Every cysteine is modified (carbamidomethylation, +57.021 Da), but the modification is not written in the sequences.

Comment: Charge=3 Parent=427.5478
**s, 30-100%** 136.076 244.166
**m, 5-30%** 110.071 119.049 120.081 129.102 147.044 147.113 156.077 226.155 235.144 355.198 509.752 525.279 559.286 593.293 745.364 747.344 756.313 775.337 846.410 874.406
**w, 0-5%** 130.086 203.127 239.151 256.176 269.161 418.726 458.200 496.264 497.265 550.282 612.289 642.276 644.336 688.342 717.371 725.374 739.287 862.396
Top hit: YVRPGN(deam)GYEPK
Estimated confidence: 0.95
PTMs: deamidation on N6
Chemical formula: C58H85N15O18
Error: +1.5 ppm
Backbone bonds with an ion: 7 of 10
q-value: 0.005
From protein: Glutathione peroxidase (gpx1b, A0A8M1N295)
Taxon: Danio rerio
Measured neutral mass: 1279.622 Da
Order taken from the database: P4-N6, Y8-E9
Assignments:
- y1 +K, 147.113
- y2 +P, 244.166
- y5 +GYE, 593.293
- y8 +PGN(deam), 862.396
- y9²⁺ +R, 509.752
- y10²⁺ +V, 559.286
- b6, 688.342
- b7 +G, 745.364
- y1-H2O, 129.102
- y1-NH3, 130.086
- y2-H2O, 226.155
- y3-H2O, 355.198
- y10-H2O²⁺, 550.282
- a2, 235.144
- a7, 717.371
- int(VR), 256.176
- Imm-Y, 136.076

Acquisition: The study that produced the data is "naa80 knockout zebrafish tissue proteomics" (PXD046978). Sample source (organism): Danio rerio. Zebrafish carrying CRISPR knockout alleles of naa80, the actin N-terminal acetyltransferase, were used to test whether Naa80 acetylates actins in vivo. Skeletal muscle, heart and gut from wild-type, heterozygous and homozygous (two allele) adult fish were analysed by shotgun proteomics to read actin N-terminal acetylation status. Tissue lysis in NP-40 buffer, reduction/alkylation, protein aggregation capture on magnetic beads, trypsin/LysC digestion, C18 desalting; nanoLC 50 cm C18, 195 min gradient, Orbitrap Exploris 480 DDA Top15 HCD. Experimental condition: material: gut; genotype: wild type. Proteins were subjected to digestion with trypsin. Setup: Orbitrap Exploris 480, HCD.